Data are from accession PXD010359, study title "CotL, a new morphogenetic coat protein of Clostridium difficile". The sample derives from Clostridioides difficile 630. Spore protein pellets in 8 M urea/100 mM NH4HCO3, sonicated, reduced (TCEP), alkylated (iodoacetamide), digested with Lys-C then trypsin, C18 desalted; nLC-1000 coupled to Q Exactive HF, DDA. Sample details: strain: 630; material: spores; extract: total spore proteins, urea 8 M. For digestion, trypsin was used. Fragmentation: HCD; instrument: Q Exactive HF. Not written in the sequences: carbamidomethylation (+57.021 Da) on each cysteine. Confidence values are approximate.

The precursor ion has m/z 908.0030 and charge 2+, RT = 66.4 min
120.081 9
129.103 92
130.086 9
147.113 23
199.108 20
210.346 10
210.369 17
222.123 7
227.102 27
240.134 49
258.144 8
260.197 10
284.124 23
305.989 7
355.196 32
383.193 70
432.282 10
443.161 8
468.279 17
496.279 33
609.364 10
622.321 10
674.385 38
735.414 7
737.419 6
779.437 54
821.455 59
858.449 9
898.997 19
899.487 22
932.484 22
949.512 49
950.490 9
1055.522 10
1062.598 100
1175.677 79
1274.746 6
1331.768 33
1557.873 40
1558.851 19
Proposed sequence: EKPEGVILQFGGQTAIK
Probability correct: 0.99
Next best: none close
Bond coverage: 12 of 16
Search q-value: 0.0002
Order not fixed by the main ion series: E1-K2, G11-Q13, T14-A15
Fragment matches:
y1 147.113
y2 260.197
y4 432.282
y7 674.385
y8 821.455
y9 949.512
y10 1062.598
y11 1175.677
y12 1274.746
y13 1331.768
y15 1557.873
y15^2 779.437
b2 258.144
b3 355.196
y1-18 129.103
y1-17 130.086
y9-17 932.484
b2-18 240.134
b6-18 622.321
precursor-18^2 898.997
precursor-17^2 899.487
internal PE-28 199.108
internal PE 227.102
internal PEG 284.124
internal PEGV 383.193
internal PEGVI 496.279
internal PEGVIL 609.364
Imm-F 120.081